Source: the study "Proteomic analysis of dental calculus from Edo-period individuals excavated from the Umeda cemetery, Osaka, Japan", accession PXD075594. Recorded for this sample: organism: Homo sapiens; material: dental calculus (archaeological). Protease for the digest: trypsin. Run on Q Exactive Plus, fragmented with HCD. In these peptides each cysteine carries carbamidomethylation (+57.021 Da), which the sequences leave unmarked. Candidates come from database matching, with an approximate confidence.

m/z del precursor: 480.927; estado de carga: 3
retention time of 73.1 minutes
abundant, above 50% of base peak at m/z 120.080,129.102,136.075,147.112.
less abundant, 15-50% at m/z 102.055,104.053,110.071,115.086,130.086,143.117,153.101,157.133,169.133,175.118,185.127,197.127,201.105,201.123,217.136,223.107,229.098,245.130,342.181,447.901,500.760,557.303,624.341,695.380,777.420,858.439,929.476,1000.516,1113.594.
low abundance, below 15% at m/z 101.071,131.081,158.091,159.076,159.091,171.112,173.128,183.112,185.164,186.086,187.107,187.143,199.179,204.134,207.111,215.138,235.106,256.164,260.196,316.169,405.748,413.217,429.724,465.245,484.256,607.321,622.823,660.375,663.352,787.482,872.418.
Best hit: VPMLAAYAYRASK
Est. probability: 99%
Modified residues: none
Monoisotopic mass: 1439.7595 Da
Backbone bonds with an ion: 9 of 12
Measured neutral mass: 1439.759 Da
Residues whose order the peaks leave open: Y9-S12
Peak annotations:
mz,ion
104.053,immonium M
129.102,y_1-H2O
130.086,y_1-NH3
136.075,immonium Y
147.112,y_1
169.133,a_2
197.127,b_2
256.164,internal LAA
316.169,internal MLA
342.181,internal PML
413.217,internal PMLA
429.724,y_7++
447.901,y_12+++
465.245,y_8++
484.256,internal PMLAA
500.760,y_9++
557.303,y_10++
607.321,y_5-NH3
622.823,y_11++
624.341,y_5
695.380,y_6
858.439,y_7
929.476,y_8
1000.516,y_9
1113.594,y_10